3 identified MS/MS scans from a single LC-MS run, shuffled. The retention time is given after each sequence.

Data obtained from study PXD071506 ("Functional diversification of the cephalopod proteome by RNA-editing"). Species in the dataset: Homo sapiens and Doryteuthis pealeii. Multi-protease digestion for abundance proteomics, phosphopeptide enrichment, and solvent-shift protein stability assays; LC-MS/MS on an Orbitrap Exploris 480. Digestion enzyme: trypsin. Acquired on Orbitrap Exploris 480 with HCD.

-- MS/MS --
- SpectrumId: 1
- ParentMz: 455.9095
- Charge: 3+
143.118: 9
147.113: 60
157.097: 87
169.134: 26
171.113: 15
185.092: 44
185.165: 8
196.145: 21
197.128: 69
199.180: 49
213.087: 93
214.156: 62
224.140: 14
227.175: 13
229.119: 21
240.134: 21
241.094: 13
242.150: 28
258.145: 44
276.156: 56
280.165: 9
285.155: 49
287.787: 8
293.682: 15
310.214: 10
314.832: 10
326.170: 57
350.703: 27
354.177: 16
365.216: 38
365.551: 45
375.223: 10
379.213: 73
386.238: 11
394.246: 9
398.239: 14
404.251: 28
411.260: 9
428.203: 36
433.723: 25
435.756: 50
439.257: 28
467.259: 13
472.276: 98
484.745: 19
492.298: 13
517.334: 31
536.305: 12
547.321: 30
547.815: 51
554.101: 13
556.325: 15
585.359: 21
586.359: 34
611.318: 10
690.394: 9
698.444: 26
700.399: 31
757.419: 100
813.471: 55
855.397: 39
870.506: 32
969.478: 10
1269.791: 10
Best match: GVQLLGNS(ph)IKEK (99%)
Fragment ions: internal LG-CO 143.118, y(1) 147.113, b(2) 157.097, internal LG 171.113, internal LL-CO 199.180, internal QL-CO 214.156, internal LL 227.175, internal QL 242.150, y(2)-H2O 258.145, y(2) 276.156, b(3) 285.155, y(5)-H3PO4++ 293.682, y(6)-H3PO4++ 350.703, y(7)-H3PO4++ 379.213, y(3)-H2O 386.238, b(4) 398.239, y(3) 404.251, y(7)++ 428.203, y(8)-H3PO4++ 435.756, y(8)++ 484.745, y(9)-H3PO4++ 492.298, y(4) 517.334, y(10)-H3PO4++ 556.325, y(5)-H3PO4 586.359, y(6)-H3PO4 700.399, y(7)-H3PO4 757.419, y(7) 855.397, y(8)-H3PO4 870.506
Retention time: 53.8 min

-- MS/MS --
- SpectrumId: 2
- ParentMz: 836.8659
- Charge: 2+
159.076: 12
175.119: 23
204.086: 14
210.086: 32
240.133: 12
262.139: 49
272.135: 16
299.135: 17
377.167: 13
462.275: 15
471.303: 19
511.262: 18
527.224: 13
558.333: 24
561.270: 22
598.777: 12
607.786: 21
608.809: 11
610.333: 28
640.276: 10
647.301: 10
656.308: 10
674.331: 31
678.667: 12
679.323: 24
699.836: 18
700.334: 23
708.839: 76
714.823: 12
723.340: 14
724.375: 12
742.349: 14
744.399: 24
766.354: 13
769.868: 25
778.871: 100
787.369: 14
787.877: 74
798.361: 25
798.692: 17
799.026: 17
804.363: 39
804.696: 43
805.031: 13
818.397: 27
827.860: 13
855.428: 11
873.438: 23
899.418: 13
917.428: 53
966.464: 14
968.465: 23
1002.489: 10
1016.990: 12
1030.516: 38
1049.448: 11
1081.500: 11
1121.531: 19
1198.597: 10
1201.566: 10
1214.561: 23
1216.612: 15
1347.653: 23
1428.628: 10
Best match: ASS(ph)MSVLHTSSKDDK (98%)
Fragment ions: b(2) 159.076, y(2) 262.139, y(3) 377.167, y(11)++ 608.809, b(12)-NH3++ 640.276, y(12)++ 674.331, y(6) 679.323, y(13)-H3PO4++ 708.839, b(14)-H3PO4++ 714.823, prec-H3PO4++ 787.877, prec-H2O++ 827.860, y(8)-H2O 899.418, y(8) 917.428, y(9) 1030.516, b(12)-H3PO4 1198.597, y(11) 1216.612, y(12) 1347.653, b(14)-H3PO4 1428.628
Retention time: 29.5 min

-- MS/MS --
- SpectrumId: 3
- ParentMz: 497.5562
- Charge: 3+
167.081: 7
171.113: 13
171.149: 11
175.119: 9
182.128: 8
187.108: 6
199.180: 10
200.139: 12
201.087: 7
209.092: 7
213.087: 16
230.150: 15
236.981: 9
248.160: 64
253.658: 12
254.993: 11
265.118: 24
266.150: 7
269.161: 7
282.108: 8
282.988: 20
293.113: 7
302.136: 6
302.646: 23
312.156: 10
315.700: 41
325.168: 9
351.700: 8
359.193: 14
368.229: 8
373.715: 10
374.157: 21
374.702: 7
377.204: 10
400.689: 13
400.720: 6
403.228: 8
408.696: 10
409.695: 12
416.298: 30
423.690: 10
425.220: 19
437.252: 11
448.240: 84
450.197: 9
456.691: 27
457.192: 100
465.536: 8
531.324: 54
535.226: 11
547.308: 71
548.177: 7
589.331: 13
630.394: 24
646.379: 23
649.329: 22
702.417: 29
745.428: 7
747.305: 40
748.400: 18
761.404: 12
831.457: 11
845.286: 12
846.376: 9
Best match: AKS(ph)VS(ph)PDVVAETK (99%)
Fragment ions: b(2)-H2O 182.128, b(2) 200.139, y(2)-H2O 230.150, y(2) 248.160, b(3)-H3PO4 269.161, internal AET 302.136, internal PDV 312.156, y(3)-H2O 359.193, b(4)-H3PO4 368.229, b(7)-H3PO4++ 374.157, y(3) 377.204, b(8)-H3PO4++ 423.690, y(4) 448.240, b(5)-H3PO4 535.226, y(5) 547.308, y(6) 646.379, b(7)-H3PO4 747.305, y(7) 761.404, b(7) 845.286, b(8)-H3PO4 846.376
Retention time: 42.9 min